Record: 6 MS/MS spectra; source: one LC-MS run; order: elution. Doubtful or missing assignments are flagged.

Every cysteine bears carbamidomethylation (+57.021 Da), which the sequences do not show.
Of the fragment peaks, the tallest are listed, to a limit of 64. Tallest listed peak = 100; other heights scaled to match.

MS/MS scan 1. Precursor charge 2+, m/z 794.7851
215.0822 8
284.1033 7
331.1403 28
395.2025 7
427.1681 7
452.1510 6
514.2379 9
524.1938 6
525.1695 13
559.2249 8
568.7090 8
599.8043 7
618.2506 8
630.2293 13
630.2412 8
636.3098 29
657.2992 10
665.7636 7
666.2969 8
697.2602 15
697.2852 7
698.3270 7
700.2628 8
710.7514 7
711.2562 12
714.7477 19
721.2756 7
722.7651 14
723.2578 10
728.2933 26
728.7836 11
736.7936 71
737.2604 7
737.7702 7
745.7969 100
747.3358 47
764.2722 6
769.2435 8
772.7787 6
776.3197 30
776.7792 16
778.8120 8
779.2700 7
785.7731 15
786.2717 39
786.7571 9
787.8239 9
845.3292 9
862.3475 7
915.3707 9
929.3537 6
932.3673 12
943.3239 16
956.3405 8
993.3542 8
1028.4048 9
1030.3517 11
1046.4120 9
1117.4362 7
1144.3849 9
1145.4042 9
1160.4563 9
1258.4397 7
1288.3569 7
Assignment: SGWNNSS(+79.97)FDDDHK, probability 98%
Modifications: phosphorylation on S7 | Mass error: -4.5 ppm | Explained intensity: 37% | Backbone bonds with an ion: 6 of 12 | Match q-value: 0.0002 | Specificity: one end was not made by the enzyme
Interpreted peaks:
215.0822 8 unassigned
284.1033 7 unassigned
331.1403 28 b3
395.2025 7 unassigned
427.1681 7 b4-H2O
452.1510 6 unassigned
514.2379 9 unassigned
524.1938 6 unassigned
525.1695 13 unassigned
559.2249 8 b5
568.7090 8 unassigned
599.8043 7 unassigned
618.2506 8 unassigned
630.2293 13 unassigned
630.2412 8 unassigned
636.3098 29 unassigned
657.2992 10 unassigned
665.7636 7 unassigned
666.2969 8 unassigned
697.2602 15 unassigned
697.2852 7 unassigned
698.3270 7 unassigned
700.2628 8 unassigned
710.7514 7 unassigned
711.2562 12 unassigned
714.7477 19 unassigned
721.2756 7 unassigned
722.7651 14 y11++
723.2578 10 unassigned
728.2933 26 unassigned
728.7836 11 unassigned
736.7936 71 unassigned
737.2604 7 unassigned
737.7702 7 unassigned
745.7969 100 p-H3PO4++
747.3358 47 unassigned
764.2722 6 unassigned
769.2435 8 unassigned
772.7787 6 unassigned
776.3197 30 y6
776.7792 16 unassigned
778.8120 8 unassigned
779.2700 7 unassigned
785.7731 15 p-H2O++
786.2717 39 p-NH3++
786.7571 9 unassigned
787.8239 9 unassigned
845.3292 9 unassigned
862.3475 7 b8-H3PO4
915.3707 9 unassigned
929.3537 6 unassigned
932.3673 12 y8-H3PO4
943.3239 16 y7
956.3405 8 unassigned
993.3542 8 unassigned
1028.4048 9 unassigned
1030.3517 11 y8
1046.4120 9 y9-H3PO4
1117.4362 7 unassigned
1144.3849 9 y9
1145.4042 9 unassigned
1160.4563 9 y10-H3PO4
1258.4397 7 y10
1288.3569 7 unassigned

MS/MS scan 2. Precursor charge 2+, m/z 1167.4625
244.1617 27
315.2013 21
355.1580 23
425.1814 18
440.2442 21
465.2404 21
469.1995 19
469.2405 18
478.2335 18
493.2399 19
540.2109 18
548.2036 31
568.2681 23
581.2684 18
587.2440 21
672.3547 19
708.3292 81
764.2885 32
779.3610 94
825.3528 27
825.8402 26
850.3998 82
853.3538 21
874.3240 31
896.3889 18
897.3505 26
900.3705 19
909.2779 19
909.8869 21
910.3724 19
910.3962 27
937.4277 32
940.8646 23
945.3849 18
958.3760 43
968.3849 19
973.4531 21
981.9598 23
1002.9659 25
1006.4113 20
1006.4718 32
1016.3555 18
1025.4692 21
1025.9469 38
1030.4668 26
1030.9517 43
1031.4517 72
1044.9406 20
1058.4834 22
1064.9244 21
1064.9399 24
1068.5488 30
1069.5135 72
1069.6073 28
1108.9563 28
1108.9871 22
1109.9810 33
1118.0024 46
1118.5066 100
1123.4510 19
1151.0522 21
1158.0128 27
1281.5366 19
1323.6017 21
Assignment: KGGSYSQAASSNS(+79.97)AQGSDVS(+79.97)LTA as its M+1 isotope, probability 20%; else KGGSYSQAASS(+79.97)NSAQGSDVS(+79.97)LTA as its M+1 isotope, probability 15%; else KGGSYSQAASSNS(+79.97)AQGS(+79.97)DVSLTA as its M+1 isotope, probability 5%
These differ only in where the modification sits.
Interpreted peaks under the best match:
244.1617 27 unassigned
315.2013 21 unassigned
355.1580 23 unassigned
425.1814 18 unassigned
440.2442 21 unassigned
465.2404 21 a5
469.1995 19 unassigned
469.2405 18 unassigned
478.2335 18 unassigned
493.2399 19 b5
540.2109 18 unassigned
548.2036 31 unassigned
568.2681 23 unassigned
581.2684 18 unassigned
587.2440 21 unassigned
672.3547 19 unassigned
708.3292 81 b7
764.2885 32 unassigned
779.3610 94 b8
825.3528 27 unassigned
825.8402 26 unassigned
850.3998 82 b9
853.3538 21 unassigned
874.3240 31 unassigned
896.3889 18 unassigned
897.3505 26 unassigned
900.3705 19 unassigned
909.2779 19 unassigned
909.8869 21 unassigned
910.3724 19 unassigned
910.3962 27 unassigned
937.4277 32 b10
940.8646 23 unassigned
945.3849 18 unassigned
958.3760 43 unassigned
968.3849 19 unassigned
973.4531 21 unassigned
981.9598 23 unassigned
1002.9659 25 unassigned
1006.4113 20 unassigned
1006.4718 32 b11-H2O
1016.3555 18 unassigned
1025.4692 21 unassigned
1025.9469 38 unassigned
1030.4668 26 unassigned
1030.9517 43 unassigned
1031.4517 72 unassigned
1044.9406 20 unassigned
1058.4834 22 unassigned
1064.9244 21 unassigned
1064.9399 24 unassigned
1068.5488 30 unassigned
1069.5135 72 unassigned
1069.6073 28 unassigned
1108.9563 28 unassigned
1108.9871 22 unassigned
1109.9810 33 unassigned
1118.0024 46 unassigned
1118.5066 100 unassigned
1123.4510 19 unassigned
1151.0522 21 unassigned
1158.0128 27 unassigned
1281.5366 19 unassigned
1323.6017 21 unassigned

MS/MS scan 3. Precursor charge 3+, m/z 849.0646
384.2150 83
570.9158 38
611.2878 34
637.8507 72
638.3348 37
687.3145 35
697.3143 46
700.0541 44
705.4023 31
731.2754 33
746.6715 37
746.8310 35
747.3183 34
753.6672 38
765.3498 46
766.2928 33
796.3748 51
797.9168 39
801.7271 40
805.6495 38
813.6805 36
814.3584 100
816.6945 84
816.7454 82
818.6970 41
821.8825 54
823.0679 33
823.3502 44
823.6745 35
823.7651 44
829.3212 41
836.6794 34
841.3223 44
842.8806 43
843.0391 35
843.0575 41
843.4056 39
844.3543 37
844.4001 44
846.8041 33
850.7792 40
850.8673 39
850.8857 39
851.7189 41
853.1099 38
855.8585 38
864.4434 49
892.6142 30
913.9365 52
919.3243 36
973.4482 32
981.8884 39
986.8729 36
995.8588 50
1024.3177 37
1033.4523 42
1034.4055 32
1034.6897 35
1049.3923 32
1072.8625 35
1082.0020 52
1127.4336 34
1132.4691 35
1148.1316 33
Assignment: unassigned

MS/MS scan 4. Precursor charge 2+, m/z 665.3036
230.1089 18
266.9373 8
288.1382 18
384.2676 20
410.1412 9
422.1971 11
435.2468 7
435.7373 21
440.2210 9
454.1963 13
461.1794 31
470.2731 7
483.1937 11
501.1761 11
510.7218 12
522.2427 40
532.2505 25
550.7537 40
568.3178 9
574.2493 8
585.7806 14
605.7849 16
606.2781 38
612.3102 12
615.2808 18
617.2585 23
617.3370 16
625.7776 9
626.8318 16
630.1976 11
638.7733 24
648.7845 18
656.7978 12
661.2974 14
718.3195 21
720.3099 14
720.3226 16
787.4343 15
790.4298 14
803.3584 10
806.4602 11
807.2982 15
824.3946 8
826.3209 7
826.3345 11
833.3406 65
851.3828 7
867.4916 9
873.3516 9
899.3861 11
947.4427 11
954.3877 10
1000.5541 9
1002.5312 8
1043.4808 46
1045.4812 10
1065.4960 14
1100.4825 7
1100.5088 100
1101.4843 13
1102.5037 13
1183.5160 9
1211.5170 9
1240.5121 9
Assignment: TQGPLDGSLY(+79.97)AK, probability 99%
Modifications: phosphorylation on Y10 | Mass error: -6.5 ppm | Explained intensity: 44% | Backbone bonds with an ion: 7 of 11 | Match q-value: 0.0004 | Specificity: one end was not made by the enzyme
Interpreted peaks:
230.1089 18 b2
266.9373 8 unassigned
288.1382 18 unassigned
384.2676 20 unassigned
410.1412 9 unassigned
422.1971 11 unassigned
435.2468 7 unassigned
435.7373 21 unassigned
440.2210 9 unassigned
454.1963 13 unassigned
461.1794 31 y3
470.2731 7 unassigned
483.1937 11 unassigned
501.1761 11 int GSLY(+79.97)
510.7218 12 unassigned
522.2427 40 y9++
532.2505 25 unassigned
550.7537 40 y10++
568.3178 9 unassigned
574.2493 8 unassigned
585.7806 14 unassigned
605.7849 16 y11-H2O++
606.2781 38 y11-NH3++
612.3102 12 b6
615.2808 18 unassigned
617.2585 23 unassigned
617.3370 16 unassigned
625.7776 9 unassigned
626.8318 16 unassigned
630.1976 11 unassigned
638.7733 24 unassigned
648.7845 18 unassigned
656.7978 12 p-NH3++
661.2974 14 y5
718.3195 21 y6
720.3099 14 unassigned
720.3226 16 unassigned
787.4343 15 unassigned
790.4298 14 unassigned
803.3584 10 unassigned
806.4602 11 unassigned
807.2982 15 unassigned
824.3946 8 unassigned
826.3209 7 unassigned
826.3345 11 unassigned
833.3406 65 y7
851.3828 7 unassigned
867.4916 9 unassigned
873.3516 9 unassigned
899.3861 11 unassigned
947.4427 11 unassigned
954.3877 10 unassigned
1000.5541 9 unassigned
1002.5312 8 unassigned
1043.4808 46 y9
1045.4812 10 unassigned
1065.4960 14 unassigned
1100.4825 7 unassigned
1100.5088 100 y10
1101.4843 13 unassigned
1102.5037 13 unassigned
1183.5160 9 b11
1211.5170 9 y11-NH3
1240.5121 9 unassigned

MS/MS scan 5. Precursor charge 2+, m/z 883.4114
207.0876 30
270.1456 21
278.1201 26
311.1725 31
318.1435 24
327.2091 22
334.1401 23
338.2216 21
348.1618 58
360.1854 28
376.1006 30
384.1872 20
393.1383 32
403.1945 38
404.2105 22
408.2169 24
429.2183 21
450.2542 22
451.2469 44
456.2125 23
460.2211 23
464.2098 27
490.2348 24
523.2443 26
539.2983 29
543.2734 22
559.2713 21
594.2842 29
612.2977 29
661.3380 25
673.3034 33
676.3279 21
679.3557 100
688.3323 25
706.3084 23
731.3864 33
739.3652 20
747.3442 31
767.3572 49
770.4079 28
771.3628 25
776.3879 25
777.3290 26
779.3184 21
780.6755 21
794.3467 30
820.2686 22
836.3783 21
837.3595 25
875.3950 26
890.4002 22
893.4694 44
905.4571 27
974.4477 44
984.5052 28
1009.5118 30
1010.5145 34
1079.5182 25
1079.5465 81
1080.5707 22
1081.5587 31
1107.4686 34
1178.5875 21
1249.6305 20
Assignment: AALM(+15.99)SVADTLGTAHS(+79.97)PK, probability 60%
Interpreted peaks:
207.0876 30 unassigned
270.1456 21 unassigned
278.1201 26 unassigned
311.1725 31 unassigned
318.1435 24 unassigned
327.2091 22 unassigned
334.1401 23 unassigned
338.2216 21 unassigned
348.1618 58 int LM(+15.99)S
360.1854 28 unassigned
376.1006 30 int AHS(+79.97)
384.1872 20 unassigned
393.1383 32 unassigned
403.1945 38 b4
404.2105 22 unassigned
408.2169 24 unassigned
429.2183 21 unassigned
450.2542 22 y4-H3PO4
451.2469 44 unassigned
456.2125 23 unassigned
460.2211 23 unassigned
464.2098 27 unassigned
490.2348 24 b5
523.2443 26 unassigned
539.2983 29 unassigned
543.2734 22 unassigned
559.2713 21 unassigned
594.2842 29 unassigned
612.2977 29 unassigned
661.3380 25 unassigned
673.3034 33 y13-H2O++
676.3279 21 unassigned
679.3557 100 y7-H3PO4
688.3323 25 unassigned
706.3084 23 unassigned
731.3864 33 unassigned
739.3652 20 unassigned
747.3442 31 unassigned
767.3572 49 unassigned
770.4079 28 unassigned
771.3628 25 unassigned
776.3879 25 unassigned
777.3290 26 y7
779.3184 21 unassigned
780.6755 21 unassigned
794.3467 30 unassigned
820.2686 22 unassigned
836.3783 21 unassigned
837.3595 25 unassigned
875.3950 26 unassigned
890.4002 22 y8
893.4694 44 y9-H3PO4
905.4571 27 unassigned
974.4477 44 y9-NH3
984.5052 28 unassigned
1009.5118 30 unassigned
1010.5145 34 unassigned
1079.5182 25 unassigned
1079.5465 81 y11-H3PO4
1080.5707 22 unassigned
1081.5587 31 unassigned
1107.4686 34 unassigned
1178.5875 21 unassigned
1249.6305 20 unassigned

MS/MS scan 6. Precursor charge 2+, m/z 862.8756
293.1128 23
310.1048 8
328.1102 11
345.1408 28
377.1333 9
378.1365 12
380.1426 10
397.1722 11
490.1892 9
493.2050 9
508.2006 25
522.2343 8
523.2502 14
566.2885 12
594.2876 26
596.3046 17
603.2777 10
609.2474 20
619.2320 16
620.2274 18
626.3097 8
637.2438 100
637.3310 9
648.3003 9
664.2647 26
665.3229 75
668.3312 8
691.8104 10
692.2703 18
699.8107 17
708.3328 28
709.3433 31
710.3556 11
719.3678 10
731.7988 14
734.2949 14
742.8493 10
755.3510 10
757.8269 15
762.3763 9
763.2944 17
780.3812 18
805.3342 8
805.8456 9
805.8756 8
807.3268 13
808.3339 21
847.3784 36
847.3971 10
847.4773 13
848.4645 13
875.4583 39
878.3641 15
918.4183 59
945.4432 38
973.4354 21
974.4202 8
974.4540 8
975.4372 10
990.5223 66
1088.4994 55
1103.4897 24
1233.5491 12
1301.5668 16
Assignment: YESQEPLAGQES(+79.97)PLP, probability 99%
Modifications: phosphorylation on S12 | Mass error: +1.4 ppm | Explained intensity: 51% | Backbone bonds with an ion: 10 of 14 | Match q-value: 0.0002 | Specificity: one end was not made by the enzyme
Interpreted peaks:
293.1128 23 b2
310.1048 8 unassigned
328.1102 11 unassigned
345.1408 28 int ESQ
377.1333 9 unassigned
378.1365 12 unassigned
380.1426 10 b3
397.1722 11 unassigned
490.1892 9 b4-H2O
493.2050 9 y4
508.2006 25 b4
522.2343 8 unassigned
523.2502 14 unassigned
566.2885 12 unassigned
594.2876 26 unassigned
596.3046 17 int PLAGQE
603.2777 10 unassigned
609.2474 20 a5
619.2320 16 b5-H2O
620.2274 18 unassigned
626.3097 8 unassigned
637.2438 100 b5
637.3310 9 unassigned
648.3003 9 unassigned
664.2647 26 unassigned
665.3229 75 unassigned
668.3312 8 unassigned
691.8104 10 unassigned
692.2703 18 unassigned
699.8107 17 unassigned
708.3328 28 unassigned
709.3433 31 y7-H3PO4
710.3556 11 unassigned
719.3678 10 unassigned
731.7988 14 unassigned
734.2949 14 b6
742.8493 10 unassigned
755.3510 10 unassigned
757.8269 15 unassigned
762.3763 9 unassigned
763.2944 17 unassigned
780.3812 18 y8-H3PO4
805.3342 8 unassigned
805.8456 9 unassigned
805.8756 8 unassigned
807.3268 13 y7
808.3339 21 unassigned
847.3784 36 b7
847.3971 10 unassigned
847.4773 13 unassigned
848.4645 13 unassigned
875.4583 39 unassigned
878.3641 15 y8
918.4183 59 b8
945.4432 38 unassigned
973.4354 21 y9-H2O
974.4202 8 y9-NH3
974.4540 8 unassigned
975.4372 10 b9
990.5223 66 y10-H3PO4
1088.4994 55 y10
1103.4897 24 b10
1233.5491 12 unassigned
1301.5668 16 b12-H3PO4

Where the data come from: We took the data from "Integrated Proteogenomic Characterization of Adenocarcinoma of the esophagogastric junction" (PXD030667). Taxon: Homo sapiens. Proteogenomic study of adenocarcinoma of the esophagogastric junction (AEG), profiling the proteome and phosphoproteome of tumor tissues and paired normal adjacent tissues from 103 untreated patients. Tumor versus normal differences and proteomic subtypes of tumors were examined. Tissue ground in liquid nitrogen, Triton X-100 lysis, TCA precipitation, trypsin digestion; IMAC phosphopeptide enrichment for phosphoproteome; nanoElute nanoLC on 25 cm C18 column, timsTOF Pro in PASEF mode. Peptides were produced with trypsin as the protease.